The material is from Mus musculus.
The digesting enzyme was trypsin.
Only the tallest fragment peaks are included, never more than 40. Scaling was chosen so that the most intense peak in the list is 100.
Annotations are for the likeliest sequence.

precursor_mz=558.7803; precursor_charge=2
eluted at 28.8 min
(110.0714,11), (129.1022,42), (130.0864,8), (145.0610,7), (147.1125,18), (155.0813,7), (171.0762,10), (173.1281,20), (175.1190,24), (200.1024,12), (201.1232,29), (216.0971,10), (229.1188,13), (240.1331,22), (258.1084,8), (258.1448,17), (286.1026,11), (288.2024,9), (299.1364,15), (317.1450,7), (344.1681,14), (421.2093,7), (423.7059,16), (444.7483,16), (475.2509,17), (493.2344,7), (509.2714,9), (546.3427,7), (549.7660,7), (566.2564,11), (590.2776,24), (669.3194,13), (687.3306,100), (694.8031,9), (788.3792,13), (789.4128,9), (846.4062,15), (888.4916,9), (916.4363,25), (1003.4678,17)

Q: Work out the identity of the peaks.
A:
y1 147.11
y5 475.25
y6 590.28
y7 687.33
y7^2 344.17
y8 788.38
y10 916.44
y11 1003.47
b2 201.12
b3 258.14
y1-H2O 129.10
y1-NH3 130.09
y7-H2O 669.32
y9-H2O^2 421.21
y11-H2O^2 493.23
b3-H2O 240.13
b6-H2O 509.27
a2 173.13
SG internal 145.06
SGA internal 216.10
GEA internal 258.11
SGAT internal 317.15

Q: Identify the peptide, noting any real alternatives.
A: LSGATPN[Deamidated]GEAAK, confident

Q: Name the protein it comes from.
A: Liprin-beta-2 (Ppfibp2, O35711), residues 428 to 439.

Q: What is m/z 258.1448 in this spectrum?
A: The peak at m/z 258.1448 is assigned to b3, which represents the first 3 residues (LSG), charge 1+.